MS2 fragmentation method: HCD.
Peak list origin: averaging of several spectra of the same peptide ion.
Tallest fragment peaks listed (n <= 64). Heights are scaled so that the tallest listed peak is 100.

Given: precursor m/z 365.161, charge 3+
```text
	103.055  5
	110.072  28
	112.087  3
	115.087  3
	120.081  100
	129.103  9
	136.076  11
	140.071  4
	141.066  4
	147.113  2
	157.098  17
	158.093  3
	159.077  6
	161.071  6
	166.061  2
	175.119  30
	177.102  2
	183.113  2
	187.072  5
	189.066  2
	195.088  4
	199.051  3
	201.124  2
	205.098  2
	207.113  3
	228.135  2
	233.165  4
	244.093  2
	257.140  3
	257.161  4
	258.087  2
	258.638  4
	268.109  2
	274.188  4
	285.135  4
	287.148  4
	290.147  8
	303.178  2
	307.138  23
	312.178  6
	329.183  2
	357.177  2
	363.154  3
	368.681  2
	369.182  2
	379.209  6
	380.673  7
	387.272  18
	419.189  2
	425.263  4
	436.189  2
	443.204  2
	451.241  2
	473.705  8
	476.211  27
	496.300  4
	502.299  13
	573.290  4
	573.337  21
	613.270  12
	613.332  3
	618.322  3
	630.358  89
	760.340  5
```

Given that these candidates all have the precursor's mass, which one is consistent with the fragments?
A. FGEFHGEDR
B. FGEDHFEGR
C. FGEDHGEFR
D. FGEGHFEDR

Which one? A, FGEFHGEDR. Per candidate, the matched b and y ions number 10 for A, 5 for B, 6 for C and 7 for D.

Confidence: 99%
Fragment annotation:
120.081	imm F
175.119	y(1)
110.072	imm H
476.211	y(4)
307.138	y(5)^2+
613.270	y(5)
473.705	y(8)^2+
290.147	y(2)
380.673	y(6)^2+
159.077	int. GE-CO
187.072	int. GE
760.340	y(6)
285.135	int. FH
195.088	int. HG
158.093	y(1)-NH3
112.087	imm R-NH3
257.140	int. FH-CO
436.189	y(7)-H2O^2+
177.102	a(2)
205.098	b(2)
419.189	y(3)